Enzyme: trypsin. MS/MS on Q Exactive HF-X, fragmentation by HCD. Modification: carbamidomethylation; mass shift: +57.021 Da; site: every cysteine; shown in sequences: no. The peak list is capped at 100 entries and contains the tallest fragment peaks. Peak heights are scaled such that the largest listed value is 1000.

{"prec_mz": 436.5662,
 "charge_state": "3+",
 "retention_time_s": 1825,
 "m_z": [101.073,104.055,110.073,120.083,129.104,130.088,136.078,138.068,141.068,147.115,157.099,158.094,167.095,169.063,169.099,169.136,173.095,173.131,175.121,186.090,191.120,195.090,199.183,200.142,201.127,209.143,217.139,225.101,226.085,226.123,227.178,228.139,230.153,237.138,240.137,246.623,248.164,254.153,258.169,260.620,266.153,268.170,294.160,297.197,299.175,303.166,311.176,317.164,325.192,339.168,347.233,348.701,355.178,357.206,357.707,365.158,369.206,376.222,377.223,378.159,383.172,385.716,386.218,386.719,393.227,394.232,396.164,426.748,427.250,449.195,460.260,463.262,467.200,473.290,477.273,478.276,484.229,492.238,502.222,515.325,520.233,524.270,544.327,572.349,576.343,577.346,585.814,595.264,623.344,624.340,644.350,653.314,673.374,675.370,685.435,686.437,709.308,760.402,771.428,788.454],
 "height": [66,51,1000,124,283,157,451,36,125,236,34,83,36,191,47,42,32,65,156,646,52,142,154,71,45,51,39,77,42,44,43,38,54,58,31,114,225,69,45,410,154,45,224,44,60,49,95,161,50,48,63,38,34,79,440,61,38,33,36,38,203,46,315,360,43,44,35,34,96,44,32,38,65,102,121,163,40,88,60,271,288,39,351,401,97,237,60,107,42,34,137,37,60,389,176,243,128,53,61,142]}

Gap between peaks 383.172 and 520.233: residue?
The distance between the peaks is 137.061, which fits the residue mass of histidine (H), 137.059.

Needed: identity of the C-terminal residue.
Arginine (R)

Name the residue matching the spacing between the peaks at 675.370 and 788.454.
For a gap of 113.084, the match is leucine or isoleucine (L/I), with residue mass 113.084.

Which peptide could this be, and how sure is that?
HSSAHLMANALR (0.99)

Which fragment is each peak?
175.121 -> y1, 473.290 -> y4, 544.327 -> y5, 675.370 -> y6, 788.454 -> y7, 463.262 -> y8++, 585.814 -> y11++, 225.101 -> b2, 383.172 -> b4, 520.233 -> b5, 260.620 -> b5++, 317.164 -> b6++, 158.094 -> y1-NH3, 771.428 -> y7-NH3, 386.218 -> y7-NH3++, 365.158 -> b4-H2O, 502.222 -> b5-H2O, 355.178 -> a4, 492.238 -> a5, 299.175 -> int NAL, 104.055 -> M immonium, 110.073 -> H immonium

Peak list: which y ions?
y1, y4, y5, y6, y7, y8 and y11.

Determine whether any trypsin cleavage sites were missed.
The peptide contains none.

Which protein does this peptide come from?
Threonine--tRNA ligase (thrS, A0A2R7ZZW9, Carnobacterium divergens), residues 75 to 86 (other genes whose proteins hold it: 1).